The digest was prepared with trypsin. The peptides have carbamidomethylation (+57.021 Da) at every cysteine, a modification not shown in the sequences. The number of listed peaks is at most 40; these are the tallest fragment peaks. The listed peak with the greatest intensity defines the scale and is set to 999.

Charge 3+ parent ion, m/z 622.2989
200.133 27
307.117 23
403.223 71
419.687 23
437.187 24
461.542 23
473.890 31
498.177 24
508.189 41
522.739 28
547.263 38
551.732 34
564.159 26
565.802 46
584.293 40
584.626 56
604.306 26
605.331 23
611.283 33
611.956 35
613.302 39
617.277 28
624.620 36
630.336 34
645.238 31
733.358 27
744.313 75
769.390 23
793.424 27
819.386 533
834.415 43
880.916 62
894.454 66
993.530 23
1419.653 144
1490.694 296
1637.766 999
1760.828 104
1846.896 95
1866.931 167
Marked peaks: y4 = 403.22, y7 +NYL = 793.42, y8 +T = 894.45, y9 +V = 993.53, y10^2 +H = 565.80, y12 +CE = 1419.65, y13 +A = 1490.69, y14 +F = 1637.77, y14^2 = 819.39, int(ACEH) = 498.18
Top candidate: NIFACEHVTNYLAGQK
Confidence: 0.99
Runners-up: none in contention
Calculated mass: 1863.8938 Da
Error: -10.1 ppm
Intensity explained: 63%
Backbone bonds with an ion: 8 of 15
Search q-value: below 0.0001
Measured neutral mass: 1863.875 Da